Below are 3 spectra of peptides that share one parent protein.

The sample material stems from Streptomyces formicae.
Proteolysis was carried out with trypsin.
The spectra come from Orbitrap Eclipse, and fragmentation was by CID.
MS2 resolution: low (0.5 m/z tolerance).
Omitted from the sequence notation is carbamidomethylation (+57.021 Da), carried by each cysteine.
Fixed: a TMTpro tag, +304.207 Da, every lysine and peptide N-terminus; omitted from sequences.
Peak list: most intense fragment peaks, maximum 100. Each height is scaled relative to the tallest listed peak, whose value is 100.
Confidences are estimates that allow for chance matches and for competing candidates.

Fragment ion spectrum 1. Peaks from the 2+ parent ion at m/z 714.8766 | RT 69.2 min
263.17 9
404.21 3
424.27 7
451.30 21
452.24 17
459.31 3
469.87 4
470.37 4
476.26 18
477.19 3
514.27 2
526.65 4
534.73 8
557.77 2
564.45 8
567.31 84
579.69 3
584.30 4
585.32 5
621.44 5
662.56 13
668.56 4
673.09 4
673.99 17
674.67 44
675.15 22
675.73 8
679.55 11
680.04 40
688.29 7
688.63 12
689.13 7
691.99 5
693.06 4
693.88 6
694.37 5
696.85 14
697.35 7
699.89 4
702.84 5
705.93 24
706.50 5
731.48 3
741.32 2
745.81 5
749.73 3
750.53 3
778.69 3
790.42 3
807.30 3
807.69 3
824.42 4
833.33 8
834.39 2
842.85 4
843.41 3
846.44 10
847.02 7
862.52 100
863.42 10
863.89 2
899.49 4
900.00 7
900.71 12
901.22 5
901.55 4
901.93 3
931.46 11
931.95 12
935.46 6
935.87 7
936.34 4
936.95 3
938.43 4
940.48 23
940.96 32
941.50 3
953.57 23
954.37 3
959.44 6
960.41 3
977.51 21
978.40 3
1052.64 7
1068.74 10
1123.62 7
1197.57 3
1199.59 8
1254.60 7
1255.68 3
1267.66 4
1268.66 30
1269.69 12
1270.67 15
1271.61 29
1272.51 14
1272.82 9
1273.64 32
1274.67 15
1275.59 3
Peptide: FDGTVEVAMR
ID confidence: 95%
Matched peaks: 424.27 [a(1)]; 459.31 [y(4)-NH3]; 476.26 [y(4)]; 477.19 [y(4) M+1]; 567.31 [b(2)]; 697.35 [a(4)]; 705.93 [prec-H2O^2]; 824.42 [b(5)]; 862.52 [y(8)]; 863.42 [y(8) M+1]; 935.46 [b(6)-H2O]; 953.57 [b(6)]; 954.37 [b(6) M+1]; 959.44 [y(9)-H2O]; 977.51 [y(9)]; 978.40 [y(9) M+1]; 1052.64 [b(7)]; 1123.62 [b(8)]; 1254.60 [b(9)]; 1255.68 [b(9) M+1]

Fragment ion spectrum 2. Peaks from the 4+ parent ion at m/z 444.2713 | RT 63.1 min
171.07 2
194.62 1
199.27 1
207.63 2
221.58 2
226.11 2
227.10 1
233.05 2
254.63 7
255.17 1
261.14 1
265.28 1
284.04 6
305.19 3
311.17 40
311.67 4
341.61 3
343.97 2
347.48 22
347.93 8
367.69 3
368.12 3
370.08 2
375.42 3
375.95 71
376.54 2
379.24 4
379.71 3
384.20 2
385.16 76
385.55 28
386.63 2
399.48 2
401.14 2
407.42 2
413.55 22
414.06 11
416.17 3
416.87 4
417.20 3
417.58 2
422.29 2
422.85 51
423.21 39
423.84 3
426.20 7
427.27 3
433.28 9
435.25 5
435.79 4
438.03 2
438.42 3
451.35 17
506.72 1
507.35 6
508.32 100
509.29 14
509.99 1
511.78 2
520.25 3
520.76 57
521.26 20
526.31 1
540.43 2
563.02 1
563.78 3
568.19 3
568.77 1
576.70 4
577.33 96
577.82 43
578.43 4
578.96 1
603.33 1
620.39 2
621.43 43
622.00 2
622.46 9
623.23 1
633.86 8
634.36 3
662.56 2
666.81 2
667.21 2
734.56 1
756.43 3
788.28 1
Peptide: HSNLHFIIGK
ID confidence: 99%
Matched peaks: 311.17 [y(3)^2]; 347.48 [b(6)^3]; 385.55 [b(7)^3]; 423.21 [b(8)^3]; 433.28 [y(1)-H2O]; 451.35 [y(1)]; 508.32 [y(2)]; 509.29 [y(2) M+1]; 520.76 [b(6)^2]; 577.33 [b(7)^2]; 621.43 [y(3)]; 756.43 [b(4)]

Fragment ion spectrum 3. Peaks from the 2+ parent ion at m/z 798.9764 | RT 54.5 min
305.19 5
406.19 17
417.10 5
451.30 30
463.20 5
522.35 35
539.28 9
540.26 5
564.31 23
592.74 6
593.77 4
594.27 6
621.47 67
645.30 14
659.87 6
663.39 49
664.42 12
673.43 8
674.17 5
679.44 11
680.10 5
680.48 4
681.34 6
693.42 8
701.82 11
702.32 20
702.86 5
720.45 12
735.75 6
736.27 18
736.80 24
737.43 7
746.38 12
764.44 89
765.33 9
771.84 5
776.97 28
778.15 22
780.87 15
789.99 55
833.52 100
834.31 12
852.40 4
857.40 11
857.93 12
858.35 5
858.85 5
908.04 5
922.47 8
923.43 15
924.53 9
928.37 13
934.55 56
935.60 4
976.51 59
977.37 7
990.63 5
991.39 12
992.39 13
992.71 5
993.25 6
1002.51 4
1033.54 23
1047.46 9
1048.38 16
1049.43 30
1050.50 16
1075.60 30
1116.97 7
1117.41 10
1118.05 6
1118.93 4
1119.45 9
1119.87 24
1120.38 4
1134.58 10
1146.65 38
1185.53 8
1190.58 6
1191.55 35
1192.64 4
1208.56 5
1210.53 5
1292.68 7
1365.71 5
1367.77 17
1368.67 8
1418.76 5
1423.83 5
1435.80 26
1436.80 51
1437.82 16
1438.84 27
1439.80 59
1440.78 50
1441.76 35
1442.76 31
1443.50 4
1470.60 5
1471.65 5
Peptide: TGTVTPDVAK
ID confidence: 99%
Matched peaks: 406.19 [b(1)]; 451.30 [y(1)]; 463.20 [b(2)]; 522.35 [y(2)]; 564.31 [b(3)]; 621.47 [y(3)]; 645.30 [b(4)-H2O]; 663.39 [b(4)]; 664.42 [b(4) M+1]; 746.38 [b(5)-H2O]; 764.44 [b(5)]; 765.33 [b(5) M+1]; 789.99 [prec-H2O^2]; 833.52 [y(5)]; 934.55 [y(6)]; 935.60 [y(6) M+1]; 976.51 [b(7)]; 977.37 [b(7) M+1]; 1033.54 [y(7)]; 1075.60 [b(8)]; 1134.58 [y(8)]; 1146.65 [b(9)]; 1191.55 [y(9)]; 1192.64 [y(9) M+1]

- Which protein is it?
  Large ribosomal subunit protein uL1 (rplA, A0A291QDL4).

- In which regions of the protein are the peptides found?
  FDGTVEVAMR (37-46), TGTVTPDVAK (141-150), HSNLHFIIGK (167-176).

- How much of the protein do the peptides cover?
  Together they cover 30 out of 240 residues (12%).